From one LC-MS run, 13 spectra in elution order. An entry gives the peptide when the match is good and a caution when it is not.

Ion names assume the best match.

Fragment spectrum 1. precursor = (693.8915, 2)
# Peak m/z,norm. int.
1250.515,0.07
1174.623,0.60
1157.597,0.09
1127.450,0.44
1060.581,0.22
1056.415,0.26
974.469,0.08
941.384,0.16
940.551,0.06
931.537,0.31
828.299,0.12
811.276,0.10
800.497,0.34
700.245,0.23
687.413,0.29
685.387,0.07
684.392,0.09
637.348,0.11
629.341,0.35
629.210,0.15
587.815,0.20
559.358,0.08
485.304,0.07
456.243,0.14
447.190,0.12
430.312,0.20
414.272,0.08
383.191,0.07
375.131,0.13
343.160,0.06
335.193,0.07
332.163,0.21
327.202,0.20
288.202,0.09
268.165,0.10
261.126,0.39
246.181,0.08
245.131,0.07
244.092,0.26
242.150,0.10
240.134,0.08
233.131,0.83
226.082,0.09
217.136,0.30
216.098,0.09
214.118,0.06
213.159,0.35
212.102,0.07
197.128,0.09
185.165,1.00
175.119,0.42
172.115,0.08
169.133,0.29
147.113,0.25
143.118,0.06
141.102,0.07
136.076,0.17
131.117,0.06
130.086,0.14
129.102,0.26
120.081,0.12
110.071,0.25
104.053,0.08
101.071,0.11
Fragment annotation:
y1 +R	175.119
y2 +L	288.202
y3 +K[Methyl]	430.312
y4 +E	559.358
y5 +Q	687.413
y6 +I	800.497
y7 +M	931.537
y8 +E	1060.581
y9 +N	1174.623
y9(2+)	587.815
y10(2+) +V	637.348
b2 +LV	213.159
b3 +N	327.202
b4 +E	456.243
y9-17	1157.597
a2	185.165
int. VNE	343.160
int. NEM	375.131
Q immonium	101.071
M immonium	104.053
Peptide candidates: {"LVNEMIQEK[Methyl]LR": "85%"}
Intensity explained: 41%
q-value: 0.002
Neutral mass: 1385.768 Da
Stretches of unproven order: none

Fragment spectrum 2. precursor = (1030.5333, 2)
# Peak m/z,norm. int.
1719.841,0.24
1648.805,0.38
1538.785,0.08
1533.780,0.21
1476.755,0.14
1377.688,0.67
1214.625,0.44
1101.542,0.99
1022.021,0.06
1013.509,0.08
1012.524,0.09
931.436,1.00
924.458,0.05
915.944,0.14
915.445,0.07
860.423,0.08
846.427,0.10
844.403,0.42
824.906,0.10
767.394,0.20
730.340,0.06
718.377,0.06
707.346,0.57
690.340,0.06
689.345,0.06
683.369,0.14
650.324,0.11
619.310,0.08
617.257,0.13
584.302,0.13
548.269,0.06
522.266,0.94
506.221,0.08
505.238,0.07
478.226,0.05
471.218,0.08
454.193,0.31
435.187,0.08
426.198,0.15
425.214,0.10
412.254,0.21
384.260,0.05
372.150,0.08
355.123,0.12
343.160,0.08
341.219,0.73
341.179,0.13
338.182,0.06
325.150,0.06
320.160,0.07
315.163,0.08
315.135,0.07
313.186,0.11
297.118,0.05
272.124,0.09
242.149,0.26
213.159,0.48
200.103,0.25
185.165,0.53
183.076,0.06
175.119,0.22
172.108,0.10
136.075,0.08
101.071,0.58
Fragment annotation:
y1 +R	175.119
y2 +Y	338.182
y3 +S	425.214
y4 +P	522.266
y5 +Q	650.324
y6 +G	707.346
y7 +H	844.403
y8 +S	931.436
y10 +AV	1101.542
y11 +I	1214.625
y12 +Y	1377.688
y12(2+)	689.345
y13 +V	1476.755
y14 +G	1533.780
y14(2+)	767.394
b2 +VL	213.159
b3 +Q	341.219
y4-17	505.238
a2	185.165
int. LQ	242.149
int. GVY	320.160
int. PSGV	341.179
Q immonium	101.071
Y immonium	136.075
Peptide candidates: {"VLQPSGVYIAVSHGQPSYR as its M+2 isotope": "75%", "VLQ[Deamidated]PSGVYIAVSHGQPSYR as its M+1 isotope": "10%"}
Deamidation and a 13C precursor both add about 1 Da.
Neutral mass: 2059.052 Da (M+2 peak)

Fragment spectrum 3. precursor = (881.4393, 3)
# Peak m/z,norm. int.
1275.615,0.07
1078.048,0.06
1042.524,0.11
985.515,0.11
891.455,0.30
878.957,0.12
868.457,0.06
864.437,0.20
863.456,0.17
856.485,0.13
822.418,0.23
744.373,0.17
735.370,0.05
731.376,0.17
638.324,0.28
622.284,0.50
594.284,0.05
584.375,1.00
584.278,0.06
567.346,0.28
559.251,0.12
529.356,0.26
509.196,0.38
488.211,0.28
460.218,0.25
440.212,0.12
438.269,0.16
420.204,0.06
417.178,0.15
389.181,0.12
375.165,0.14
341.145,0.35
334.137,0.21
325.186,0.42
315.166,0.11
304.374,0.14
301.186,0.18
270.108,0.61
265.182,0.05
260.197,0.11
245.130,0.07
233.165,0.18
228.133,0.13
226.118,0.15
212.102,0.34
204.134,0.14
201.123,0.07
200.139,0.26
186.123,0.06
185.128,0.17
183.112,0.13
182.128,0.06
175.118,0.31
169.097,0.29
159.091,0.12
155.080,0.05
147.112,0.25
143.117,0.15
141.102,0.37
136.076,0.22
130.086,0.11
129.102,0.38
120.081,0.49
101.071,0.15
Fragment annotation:
y1 +R	175.118
y12(2+)	638.324
y14(2+) +PN[Deamidated]	744.373
y16(2+) +GV	822.418
y17(2+) +L	878.957
y20(2+) +GGV	985.515
y21(2+) +N	1042.524
y22(2+) +A	1078.048
b2 +AP	169.097
b3 +G	226.118
b4 +D	341.145
b5 +F	488.211
b6 +A	559.251
y14-18(2+)	735.370
a2	141.102
a5	460.218
int. PGD	270.108
int. DFA	334.137
int. PGDF	417.178
F immonium	120.081
Peptide candidates: {"APGDFANGGVLGVPN[Deamidated]GSTMPLGEARTR": "85%"}
Intensity explained: 36%
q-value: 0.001
Neutral mass: 2641.296 Da
Stretches of unproven order: A1-P2, G8-V10, G12-V13, P14-N15, G16-T26

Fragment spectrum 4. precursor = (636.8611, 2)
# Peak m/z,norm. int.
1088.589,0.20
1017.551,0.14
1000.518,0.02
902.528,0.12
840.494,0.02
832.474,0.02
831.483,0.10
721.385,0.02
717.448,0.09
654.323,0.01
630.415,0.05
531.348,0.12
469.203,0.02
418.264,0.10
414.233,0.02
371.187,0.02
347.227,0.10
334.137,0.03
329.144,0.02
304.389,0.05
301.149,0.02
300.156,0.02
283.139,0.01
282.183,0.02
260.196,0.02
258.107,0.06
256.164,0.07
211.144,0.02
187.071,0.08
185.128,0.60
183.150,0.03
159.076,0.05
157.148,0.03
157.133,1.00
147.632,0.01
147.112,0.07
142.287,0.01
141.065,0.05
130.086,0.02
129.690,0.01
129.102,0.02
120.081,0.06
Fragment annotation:
y1 +K	147.112
y2 +I	260.196
y3 +S	347.227
y4 +A	418.264
y5 +L	531.348
y6 +V	630.415
y7 +S	717.448
y8 +N	831.483
y9 +A	902.528
y10 +D	1017.551
y11 +A	1088.589
b2 +AL	185.128
b3 +A	256.164
b4 +D	371.187
y1-18	129.102
y1-17	130.086
y10-17	1000.518
a2	157.133
int. AS-18	141.065
int. AS	159.076
int. AD	187.071
int. ADA	258.107
int. NSV-18	283.139
int. LAD	300.156
int. NSV	301.149
int. NSVL	414.233
Peptide candidates: {"ALADANSVLASIK": "75%"}
Neutral mass: 1271.708 Da

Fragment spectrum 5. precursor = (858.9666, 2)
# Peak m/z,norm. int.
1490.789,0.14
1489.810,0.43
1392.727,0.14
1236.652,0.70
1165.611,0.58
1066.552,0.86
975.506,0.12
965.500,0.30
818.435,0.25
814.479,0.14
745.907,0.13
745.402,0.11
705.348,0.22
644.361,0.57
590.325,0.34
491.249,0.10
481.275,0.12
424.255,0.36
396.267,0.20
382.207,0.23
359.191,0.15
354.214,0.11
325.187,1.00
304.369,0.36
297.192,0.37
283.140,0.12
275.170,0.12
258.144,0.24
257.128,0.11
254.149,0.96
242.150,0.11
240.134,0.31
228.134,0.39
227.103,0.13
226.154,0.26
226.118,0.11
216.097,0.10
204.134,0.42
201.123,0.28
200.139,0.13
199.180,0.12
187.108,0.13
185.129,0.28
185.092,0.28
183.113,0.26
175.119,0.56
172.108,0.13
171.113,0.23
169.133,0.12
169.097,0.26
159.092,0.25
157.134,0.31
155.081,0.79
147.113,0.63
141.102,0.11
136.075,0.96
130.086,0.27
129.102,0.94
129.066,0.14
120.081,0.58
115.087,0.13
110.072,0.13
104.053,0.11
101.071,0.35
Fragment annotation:
y1 +K	147.113
y2 +G	204.134
y5 +RSE[Methyl]	590.325
y6 +D	705.348
y7 +L	818.435
y8 +F	965.500
y9 +T	1066.552
y10 +V	1165.611
y11 +A	1236.652
y14 +PGV	1489.810
y14(2+)	745.402
b2 +AG	129.066
b3 +V	228.134
b4 +P	325.187
b5 +G	382.207
b6 +V	481.275
y1-18	129.102
y1-17	130.086
y2-17	187.108
a2	101.071
a3	200.139
a4	297.192
a5	354.214
int. PG	155.081
int. VA	171.113
int. VT-18	183.113
int. VT	201.123
int. GVP	254.149
int. PGVAV	424.255
F immonium	120.081
y14(2+)+i	745.907
Peptide candidates: {"AGVPGVAVTFLDRSE[Methyl]GK": "55%", "AGVPGVAVTFLDR[Methyl]SEGK": "35%"}
The fragments leave the site open.
Neutral mass: 1715.919 Da

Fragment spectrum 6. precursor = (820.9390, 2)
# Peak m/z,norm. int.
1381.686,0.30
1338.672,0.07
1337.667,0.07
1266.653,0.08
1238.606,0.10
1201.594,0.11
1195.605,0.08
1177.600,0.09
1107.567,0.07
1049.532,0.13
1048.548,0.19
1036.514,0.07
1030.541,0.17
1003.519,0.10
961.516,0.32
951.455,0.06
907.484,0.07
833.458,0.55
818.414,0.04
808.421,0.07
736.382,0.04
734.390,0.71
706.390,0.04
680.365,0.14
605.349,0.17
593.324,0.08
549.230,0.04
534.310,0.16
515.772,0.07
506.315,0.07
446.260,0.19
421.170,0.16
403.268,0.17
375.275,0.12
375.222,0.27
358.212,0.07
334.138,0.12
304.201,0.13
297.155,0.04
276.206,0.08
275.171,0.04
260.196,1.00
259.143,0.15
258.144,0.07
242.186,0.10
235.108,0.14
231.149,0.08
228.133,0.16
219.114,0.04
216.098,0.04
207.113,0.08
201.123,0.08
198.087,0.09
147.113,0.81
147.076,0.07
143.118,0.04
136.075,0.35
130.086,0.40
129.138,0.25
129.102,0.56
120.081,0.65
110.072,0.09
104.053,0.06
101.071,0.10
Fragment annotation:
y1 +K	147.113
y2 +L	260.196
y3 +D	375.222
y6 +AFS	680.365
y7 +Q	808.421
y8 +V	907.484
y10 +AE	1107.567
y11 +M	1238.606
b3 +K[Methyl]FI	403.268
b4 +M	534.310
b5 +A	605.349
b6 +E	734.390
b7 +V	833.458
b8 +Q	961.516
b11 +AFS	1266.653
b12 +D	1381.686
y1-18	129.102
y1-17	130.086
y2-18	242.186
a3	375.275
a4	506.315
a6	706.390
int. FS-28	207.113
int. AF	219.114
int. VQ	228.133
int. FS	235.108
int. AFSD	421.170
Q immonium	101.071
M immonium	104.053
F immonium	120.081
Peptide candidates: {"K[Methyl]FIMAEVQAFSDLK": "65%"}
Neutral mass: 1639.863 Da

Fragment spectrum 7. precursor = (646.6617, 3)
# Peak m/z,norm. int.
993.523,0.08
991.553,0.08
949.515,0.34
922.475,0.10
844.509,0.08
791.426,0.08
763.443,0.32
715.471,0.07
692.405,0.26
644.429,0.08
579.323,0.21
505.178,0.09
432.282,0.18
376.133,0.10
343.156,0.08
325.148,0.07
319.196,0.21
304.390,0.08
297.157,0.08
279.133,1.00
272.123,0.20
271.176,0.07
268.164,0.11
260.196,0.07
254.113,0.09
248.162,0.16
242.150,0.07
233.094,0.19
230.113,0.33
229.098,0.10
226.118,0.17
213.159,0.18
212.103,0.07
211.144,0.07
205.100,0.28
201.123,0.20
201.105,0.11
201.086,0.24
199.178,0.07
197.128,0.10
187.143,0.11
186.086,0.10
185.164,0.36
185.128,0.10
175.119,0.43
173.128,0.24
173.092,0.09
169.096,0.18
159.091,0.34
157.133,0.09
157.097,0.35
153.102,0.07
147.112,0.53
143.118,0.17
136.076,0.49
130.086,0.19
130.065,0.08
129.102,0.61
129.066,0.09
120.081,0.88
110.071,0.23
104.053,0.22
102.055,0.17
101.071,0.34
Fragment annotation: none made
Peptide candidates: not identified
Neutral mass: 1936.963 Da

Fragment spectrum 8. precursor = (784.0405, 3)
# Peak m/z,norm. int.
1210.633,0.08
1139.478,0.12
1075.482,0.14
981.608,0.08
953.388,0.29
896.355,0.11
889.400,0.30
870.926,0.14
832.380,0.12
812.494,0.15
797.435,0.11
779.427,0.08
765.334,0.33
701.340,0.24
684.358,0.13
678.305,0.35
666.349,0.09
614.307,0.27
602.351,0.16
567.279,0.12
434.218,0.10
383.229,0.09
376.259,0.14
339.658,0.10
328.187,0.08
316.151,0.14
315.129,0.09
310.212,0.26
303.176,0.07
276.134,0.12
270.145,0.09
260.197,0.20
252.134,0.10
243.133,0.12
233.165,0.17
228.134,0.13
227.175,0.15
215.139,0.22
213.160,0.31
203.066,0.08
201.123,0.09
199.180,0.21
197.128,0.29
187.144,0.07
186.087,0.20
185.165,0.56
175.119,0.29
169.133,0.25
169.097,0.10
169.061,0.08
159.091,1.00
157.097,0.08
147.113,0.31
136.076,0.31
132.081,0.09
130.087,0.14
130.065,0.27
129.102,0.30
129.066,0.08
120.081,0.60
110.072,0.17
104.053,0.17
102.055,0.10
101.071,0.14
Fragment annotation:
y1 +R	175.119
y2 +Q	303.176
y3 +M	434.218
y5 +PM[Oxidation]	678.305
y5(2+)	339.658
y6 +S	765.334
y8 +GM	953.388
y9 +W	1139.478
b2 +LV	213.160
b3 +D	328.187
b7	684.358
b8 +L	797.435
b12	1210.633
y5-64	614.307
y6-64	701.340
y7-64	832.380
y8-64	889.400
y9-64	1075.482
b7-18	666.349
b8-18	779.427
a2	185.165
int. PAT-18	252.134
int. PAT	270.145
int. QGE	315.129
int. PATL	383.229
Q immonium	101.071
E immonium	102.055
M immonium	104.053
W immonium	159.091
Peptide candidates: {"LVDSPATLVQGEWGMSPM[Oxidation]MQR as its M+1 isotope": "90%", "LVDSPATLVQGEWGMSP[Oxidation]MMQR as its M+1 isotope": "5%"}
The fragments leave the site open.
Intensity explained: 49%
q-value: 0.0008
Neutral mass: 2349.100 Da (M+1 peak)
Stretches of unproven order: L1-V2, S4-T7, V9-E12, G14-M15, P17-M18

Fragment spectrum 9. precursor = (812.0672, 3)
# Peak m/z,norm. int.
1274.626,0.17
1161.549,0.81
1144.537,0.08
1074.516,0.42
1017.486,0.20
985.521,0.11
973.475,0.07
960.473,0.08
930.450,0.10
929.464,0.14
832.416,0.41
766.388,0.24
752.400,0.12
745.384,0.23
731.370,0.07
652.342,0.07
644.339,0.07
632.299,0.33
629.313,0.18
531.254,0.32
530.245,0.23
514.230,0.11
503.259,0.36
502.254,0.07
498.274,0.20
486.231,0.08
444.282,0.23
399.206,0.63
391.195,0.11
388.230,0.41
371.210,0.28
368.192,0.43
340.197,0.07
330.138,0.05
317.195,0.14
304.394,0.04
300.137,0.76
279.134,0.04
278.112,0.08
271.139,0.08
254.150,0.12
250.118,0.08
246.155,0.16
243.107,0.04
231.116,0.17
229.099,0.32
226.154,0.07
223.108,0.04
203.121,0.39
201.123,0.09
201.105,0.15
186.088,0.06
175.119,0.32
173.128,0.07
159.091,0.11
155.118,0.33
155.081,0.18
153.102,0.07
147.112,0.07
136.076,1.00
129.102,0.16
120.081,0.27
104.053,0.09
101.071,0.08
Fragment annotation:
y1 +R	175.119
y2 +A	246.155
y3 +A	317.195
y4 +A	388.230
y5 +D	503.259
y6 +E	632.299
y7 +L	745.384
y8 +S	832.416
y9 +Q	960.473
y10 +G	1017.486
y11 +G	1074.516
y12 +S	1161.549
y13 +L	1274.626
b2 +VM	231.116
b5 +PMA	530.245
b6 +V	629.313
y5-17	486.231
a2	203.121
a5	502.254
int. PG	155.081
int. LS-28	173.128
int. GQ	186.088
int. MP-28	201.105
int. LS	201.123
int. MP	229.099
int. GGQ	243.107
int. NY-28	250.118
int. VPG	254.150
int. GVN	271.139
int. NY	278.112
int. PMA	300.137
int. SGGQ	330.138
int. PGVN	368.192
int. NYL	391.195
int. PMAV	399.206
int. PGVNY	531.254
int. PGVNYL	644.339
Q immonium	101.071
M immonium	104.053
Y immonium	136.076
Peptide candidates: {"VMPMAVPGVNYLSGGQSLEDAAAR as its M+1 isotope": "90%", "VMPMAVPGVN[Deamidated]YLSGGQSLEDAAAR": "5%"}
Deamidation and a 13C precursor both add about 1 Da.
Intensity explained: 76%
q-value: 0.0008
Neutral mass: 2433.180 Da (M+1 peak)
Stretches of unproven order: V1-M2, P3-A5, P7-Y11

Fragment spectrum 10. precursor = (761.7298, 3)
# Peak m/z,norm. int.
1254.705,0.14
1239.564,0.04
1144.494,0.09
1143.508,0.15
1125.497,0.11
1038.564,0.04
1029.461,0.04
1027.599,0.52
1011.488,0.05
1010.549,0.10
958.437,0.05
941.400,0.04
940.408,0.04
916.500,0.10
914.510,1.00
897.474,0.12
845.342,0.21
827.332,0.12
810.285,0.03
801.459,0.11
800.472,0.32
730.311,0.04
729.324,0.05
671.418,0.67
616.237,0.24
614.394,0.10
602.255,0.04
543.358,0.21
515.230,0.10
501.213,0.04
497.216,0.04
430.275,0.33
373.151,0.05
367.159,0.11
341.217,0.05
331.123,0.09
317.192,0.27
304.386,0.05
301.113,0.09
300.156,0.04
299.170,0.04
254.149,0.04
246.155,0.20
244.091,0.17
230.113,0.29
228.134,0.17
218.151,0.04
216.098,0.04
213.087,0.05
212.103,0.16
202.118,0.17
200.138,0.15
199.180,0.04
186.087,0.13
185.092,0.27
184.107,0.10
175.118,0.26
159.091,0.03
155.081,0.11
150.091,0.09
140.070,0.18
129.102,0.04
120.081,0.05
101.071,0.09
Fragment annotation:
y1 +R	175.118
y2 +A	246.155
y3 +A	317.192
y4 +L	430.275
y5 +I	543.358
y6 +A	614.394
y7 +G	671.418
y8 +E	800.472
y9 +N	914.510
y10 +L	1027.599
y12 +NL	1254.705
b2 +QT	230.113
b5 +PGM	515.230
b6 +S	602.255
b8 +GA	730.311
b9 +D	845.342
b10 +L	958.437
b11 +A	1029.461
b12 +N	1143.508
y9-17	897.474
y10-17	1010.549
b2-18	212.103
b2-17	213.087
b4-17	367.159
b5-18	497.216
b9-18	827.332
b10-18	940.408
b10-17	941.400
b12-18	1125.497
b13-17	1239.564
a1	101.071
a2	202.118
a3	299.170
int. PG	155.081
int. AN	186.087
int. NL-28	200.138
int. SGA	216.098
int. NL	228.134
int. NE	244.091
int. ADL	300.156
int. NEG	301.113
int. SGAD	331.123
int. NLL	341.217
int. PGMS	373.151
int. PGMSGA	501.213
Peptide candidates: {"QTPGMSGADLANLLNEGAILAAR": "90%"}
Intensity explained: 82%
Neutral mass: 2282.168 Da
Stretches of unproven order: Q1-T2, P3-M5, G7-A8

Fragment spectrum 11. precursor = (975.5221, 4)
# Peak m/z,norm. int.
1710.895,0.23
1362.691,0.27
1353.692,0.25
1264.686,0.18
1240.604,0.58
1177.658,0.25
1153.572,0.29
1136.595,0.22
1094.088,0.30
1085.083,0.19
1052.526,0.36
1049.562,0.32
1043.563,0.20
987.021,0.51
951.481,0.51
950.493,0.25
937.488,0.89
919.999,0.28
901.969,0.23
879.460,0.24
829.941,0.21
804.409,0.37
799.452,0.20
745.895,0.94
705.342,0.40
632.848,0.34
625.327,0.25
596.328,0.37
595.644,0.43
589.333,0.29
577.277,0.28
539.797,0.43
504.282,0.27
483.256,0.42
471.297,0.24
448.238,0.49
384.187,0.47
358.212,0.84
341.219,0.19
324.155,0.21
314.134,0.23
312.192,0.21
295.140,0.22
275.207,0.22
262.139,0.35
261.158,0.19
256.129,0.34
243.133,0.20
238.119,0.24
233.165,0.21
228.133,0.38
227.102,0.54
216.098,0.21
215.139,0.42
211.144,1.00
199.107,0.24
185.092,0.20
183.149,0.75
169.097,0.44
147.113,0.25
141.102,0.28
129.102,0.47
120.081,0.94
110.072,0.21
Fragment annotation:
y1 +K	147.113
y2 +D	262.139
y4 +SV	448.238
y5 +E	577.277
y6 +Q	705.342
y7 +V	804.409
y8 +F	951.481
y9 +T	1052.526
y10 +T	1153.572
y11 +S	1240.604
y12 +L	1353.692
y15 +PLF	1710.895
b7	799.452
b9(2+) +HA	504.282
b10(2+) +A	539.797
b11 +V	1177.658
b11(2+)	589.333
b12 +S	1264.686
b12(2+)	632.848
b14(2+) +PE	745.895
b16(2+) +PA	829.941
b18(2+) +SG	901.969
b19(2+) +A	937.488
b19(3+)	625.327
b20(2+) +V	987.021
b21(2+) +L	1043.563
b22(2+) +T	1094.088
y1-18	129.102
b22-18(2+)	1085.083
int. PA-28	141.102
int. PA	169.097
int. PL-28	183.149
int. SP	185.092
int. TP	199.107
int. PL	211.144
int. LT	215.139
int. ASG	216.098
int. PE	227.102
int. VQ	228.133
int. LF-28	233.165
int. PAS-18	238.119
int. LE	243.133
int. PAS	256.129
int. LF	261.158
int. LTP	312.192
int. SPE	314.134
int. PEP	324.155
int. GAVL	341.219
int. PLF	358.212
int. PASGA	384.187
int. PLFL	471.297
int. PASGAV	483.256
H immonium	110.072
F immonium	120.081
Peptide candidates: {"KLETDLVHAAVSPEPASGAVLTPLFLSTTFVQESVDK as its M+2 isotope": "99%"}
Intensity explained: 88%
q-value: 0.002
Neutral mass: 3898.059 Da (M+2 peak)
Stretches of unproven order: K1-V7, H8-A9, P13-E14, P15-A16, S17-G18, P23-F25, S34-V35

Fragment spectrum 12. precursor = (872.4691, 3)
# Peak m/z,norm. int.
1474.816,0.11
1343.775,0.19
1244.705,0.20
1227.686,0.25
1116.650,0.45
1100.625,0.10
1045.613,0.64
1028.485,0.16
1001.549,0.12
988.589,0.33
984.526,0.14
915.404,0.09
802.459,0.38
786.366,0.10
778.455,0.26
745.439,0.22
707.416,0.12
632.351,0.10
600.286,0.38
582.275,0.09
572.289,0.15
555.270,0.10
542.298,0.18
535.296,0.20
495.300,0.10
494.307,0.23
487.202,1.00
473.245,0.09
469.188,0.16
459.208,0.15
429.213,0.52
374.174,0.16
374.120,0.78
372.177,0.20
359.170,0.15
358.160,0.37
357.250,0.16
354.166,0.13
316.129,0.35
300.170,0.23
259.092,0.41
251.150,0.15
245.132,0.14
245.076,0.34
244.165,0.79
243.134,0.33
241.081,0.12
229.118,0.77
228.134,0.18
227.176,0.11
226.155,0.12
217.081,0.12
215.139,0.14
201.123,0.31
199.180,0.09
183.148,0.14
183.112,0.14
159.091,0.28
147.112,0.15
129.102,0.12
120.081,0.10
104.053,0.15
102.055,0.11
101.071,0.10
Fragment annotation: none made
Peptide candidates: not identified
Neutral mass: 2614.385 Da

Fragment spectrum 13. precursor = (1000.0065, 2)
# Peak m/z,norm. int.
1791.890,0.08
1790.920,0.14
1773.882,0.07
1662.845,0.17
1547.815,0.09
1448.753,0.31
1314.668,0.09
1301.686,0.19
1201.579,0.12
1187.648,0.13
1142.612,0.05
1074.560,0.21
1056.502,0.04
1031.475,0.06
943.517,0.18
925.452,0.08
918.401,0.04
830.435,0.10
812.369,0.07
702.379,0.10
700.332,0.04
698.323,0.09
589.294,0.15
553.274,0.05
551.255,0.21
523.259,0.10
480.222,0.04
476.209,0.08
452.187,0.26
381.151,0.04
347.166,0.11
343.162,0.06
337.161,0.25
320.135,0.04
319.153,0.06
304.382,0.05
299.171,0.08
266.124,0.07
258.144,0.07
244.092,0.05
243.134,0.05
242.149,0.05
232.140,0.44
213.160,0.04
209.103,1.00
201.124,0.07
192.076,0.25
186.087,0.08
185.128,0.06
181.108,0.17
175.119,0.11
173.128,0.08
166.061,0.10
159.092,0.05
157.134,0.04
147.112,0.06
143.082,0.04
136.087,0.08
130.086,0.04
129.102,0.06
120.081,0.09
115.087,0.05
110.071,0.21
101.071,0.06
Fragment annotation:
y1 +R	175.119
y2 +G	232.140
y3 +D	347.166
y4 +E	476.209
y5 +L	589.294
y6 +I	702.379
y7 +Q	830.435
y8 +L	943.517
y9 +M	1074.560
y10 +L	1187.648
y11 +N	1301.686
y12 +F	1448.753
y13 +V	1547.815
y14 +D	1662.845
y15 +Q	1790.920
b2 +AH	209.103
b3 +Q	337.161
b4 +D	452.187
b5 +V	551.255
b6 +F	698.323
b7 +N	812.369
b8 +L	925.452
b9 +M	1056.502
y15-17	1773.882
b3-18	319.153
b3-17	320.135
a2	181.108
a5	523.259
int. LQ	242.149
int. LE	243.134
int. QD	244.092
int. HQ	266.124
int. QDV	343.162
int. HQD	381.151
int. HQDV	480.222
Q immonium	101.071
H immonium	110.071
F immonium	120.081
Peptide candidates: {"AHQDVFNLMLQILEDGR": "75%"}
Neutral mass: 1997.998 Da

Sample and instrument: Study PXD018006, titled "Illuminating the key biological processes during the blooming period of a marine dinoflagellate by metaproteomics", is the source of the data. Species sampled: Prorocentrum donghaiense. Experimental condition: material: cells (field phytoplankton); setting: coastal sea, dinoflagellate bloom area; extract: tryptic peptides, high-pH reversed-phase fraction. Proteolysis: trypsin. Setup: Q Exactive HF, HCD.